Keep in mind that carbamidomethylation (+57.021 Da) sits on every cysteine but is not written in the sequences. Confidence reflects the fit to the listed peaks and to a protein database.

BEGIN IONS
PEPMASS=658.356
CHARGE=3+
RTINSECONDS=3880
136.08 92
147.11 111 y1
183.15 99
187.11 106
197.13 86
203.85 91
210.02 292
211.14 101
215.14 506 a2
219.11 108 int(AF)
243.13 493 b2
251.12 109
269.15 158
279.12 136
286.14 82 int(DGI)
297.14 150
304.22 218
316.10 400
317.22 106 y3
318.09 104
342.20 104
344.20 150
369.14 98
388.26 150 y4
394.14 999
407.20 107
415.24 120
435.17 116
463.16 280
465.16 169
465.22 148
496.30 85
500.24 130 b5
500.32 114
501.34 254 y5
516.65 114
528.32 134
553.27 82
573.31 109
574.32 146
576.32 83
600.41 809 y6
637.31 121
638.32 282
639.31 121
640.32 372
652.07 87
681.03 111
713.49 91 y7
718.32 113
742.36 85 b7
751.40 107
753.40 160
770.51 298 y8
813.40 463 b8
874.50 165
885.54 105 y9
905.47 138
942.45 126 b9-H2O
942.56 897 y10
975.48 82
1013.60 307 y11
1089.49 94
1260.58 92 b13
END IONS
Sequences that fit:
1. LEAGEIEAFAGDGIVLAGLK: 0.99
Mods: none
Molecular formula: C89H145N21O29
Calculated mass: 1972.0517 Da
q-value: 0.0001
Protein: Sll0224 protein (sll0224, P72707)
Location: 183-202
Organism: Synechocystis sp.
Measured neutral mass: 1972.046 Da
Residues whose order the peaks leave open: L1-E2, A3-E5, I6-E7, G18-L19

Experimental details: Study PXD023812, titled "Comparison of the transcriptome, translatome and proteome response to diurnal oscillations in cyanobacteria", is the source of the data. The specimen is from Synechocystis sp. PCC 6803 substr. GT-I. Recorded for this sample: strain: PCC 6803 substrain GT-I; material: cells; medium: BG-11; setting: turbidostat photobioreactor, artificial day-night light regime, 7% CO2. Enzyme: trypsin. Data were collected with HCD fragmentation on Q Exactive HF.